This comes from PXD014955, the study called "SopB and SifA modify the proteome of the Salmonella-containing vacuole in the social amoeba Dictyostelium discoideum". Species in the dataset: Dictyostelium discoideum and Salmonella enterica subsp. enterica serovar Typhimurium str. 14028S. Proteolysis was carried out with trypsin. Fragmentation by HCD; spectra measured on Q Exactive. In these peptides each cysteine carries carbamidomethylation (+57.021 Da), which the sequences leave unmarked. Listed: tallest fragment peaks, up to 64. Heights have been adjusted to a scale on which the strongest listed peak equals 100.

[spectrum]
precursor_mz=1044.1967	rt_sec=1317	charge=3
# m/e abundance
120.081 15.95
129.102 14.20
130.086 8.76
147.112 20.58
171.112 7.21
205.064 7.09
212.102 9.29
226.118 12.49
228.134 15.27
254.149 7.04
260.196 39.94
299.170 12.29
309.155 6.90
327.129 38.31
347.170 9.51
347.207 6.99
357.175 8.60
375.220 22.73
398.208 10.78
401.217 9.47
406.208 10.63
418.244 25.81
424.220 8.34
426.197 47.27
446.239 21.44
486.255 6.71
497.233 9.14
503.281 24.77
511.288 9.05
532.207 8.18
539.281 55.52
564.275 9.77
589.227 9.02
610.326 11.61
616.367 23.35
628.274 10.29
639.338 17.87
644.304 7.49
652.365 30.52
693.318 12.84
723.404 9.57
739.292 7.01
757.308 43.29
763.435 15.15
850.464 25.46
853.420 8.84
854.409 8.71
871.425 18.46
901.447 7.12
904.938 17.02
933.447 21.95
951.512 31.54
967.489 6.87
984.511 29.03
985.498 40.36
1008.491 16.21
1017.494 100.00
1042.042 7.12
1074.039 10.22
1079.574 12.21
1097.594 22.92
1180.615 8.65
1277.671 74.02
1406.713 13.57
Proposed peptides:
  AGVFAPNDVIIPAGPTGM(+15.99)EPTQTSFLQDLK (0.98)
PTMs: oxidation on M18
Formula: C140H220N34O45S
Precursor error: -0.3 ppm
Share of listed intensity explained: 82%
Cleavages seen: 19 of 29
Species: Dictyostelium discoideum
Stretches of unproven order: A1-V3, F4-A5, P6-V9, P12-A13, P15-M18
Peak assignments: 120.08 [imm(F)], 129.10 [y(1)-H2O], 130.09 [y(1)-NH3], 147.11 [y(1)], 205.06 [GM(+15.99) internal], 212.10 [PN internal], 226.12 [PAG internal], 228.13 [b(3)], 260.20 [y(2)], 327.13 [PND internal], 357.18 [LQD internal], 375.22 [y(3)], 418.24 [a(5)], 424.22 [PAGPT internal], 426.20 [PNDV internal], 446.24 [b(5)], 486.26 [y(4)-NH3], 503.28 [y(4)], 532.21 [PTGM(+15.99)E internal], 539.28 [PNDVI internal], 616.37 [y(5)], 639.34 [y(11) 2+], 652.37 [PNDVII internal], 763.44 [y(6)], 850.46 [y(7)], 853.42 [b(9)-H2O], 854.41 [b(9)-NH3], 871.43 [b(9)], 901.45 [y(17)-CH4SO 2+], 904.94 [y(16) 2+], 933.45 [y(17) 2+], 951.51 [y(8)], 967.49 [b(10)-NH3], 984.51 [b(10)], 985.50 [y(19)-CH4SO 2+], 1008.49 [y(19)-H2O 2+], 1017.49 [y(19) 2+], 1042.04 [y(20)-CH4SO 2+], 1074.04 [y(20) 2+], 1079.57 [y(9)], 1097.59 [b(11)], 1180.62 [y(10)], 1277.67 [y(11)], 1406.71 [y(12)]